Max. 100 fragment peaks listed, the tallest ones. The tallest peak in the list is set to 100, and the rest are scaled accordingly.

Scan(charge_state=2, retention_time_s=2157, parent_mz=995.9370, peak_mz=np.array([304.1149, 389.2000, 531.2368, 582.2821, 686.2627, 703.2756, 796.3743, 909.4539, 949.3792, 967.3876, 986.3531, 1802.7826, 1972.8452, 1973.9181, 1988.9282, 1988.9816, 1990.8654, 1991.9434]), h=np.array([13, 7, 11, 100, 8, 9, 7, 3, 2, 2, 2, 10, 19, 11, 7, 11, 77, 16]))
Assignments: {"y5": 582.2821, "y7": 796.3743, "y8": 909.4539, "y16": 1802.7826, "b3": 304.1149, "b5": 531.2368, "b7": 703.2756, "b9": 967.3876, "b7-NH3": 686.2627, "b9-H2O": 949.3792, "prec": 1990.8654}
Proposed sequence: STDLNGDTYDLDVPDHTL
Certainty: high
Theoretical neutral mass: 1989.8803 Da
Precursor neutral mass: 1989.859 Da
Peptide ends: one end was not made by the enzyme
Residues whose order the peaks leave open: S1-T2, L4-N5, G6-D7, T8-Y9, D12-V13, P14-L18

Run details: The sample was sourced from Neocapritermes taracua. The study determines the structure of the native blue laccase BP76 that termite workers store externally for suicidal colony defence. A single LC-MS/MS run of digested purified protein was used to characterise the modification product of a K189–C292 crosslink and to confirm suspected sequence mutations. Experimental condition: material: purified blue laccase BP76 protein; extract: LysC and trypsin digest. The proteins had been digested by trypsin. Instrument for these spectra: timsTOF SCP.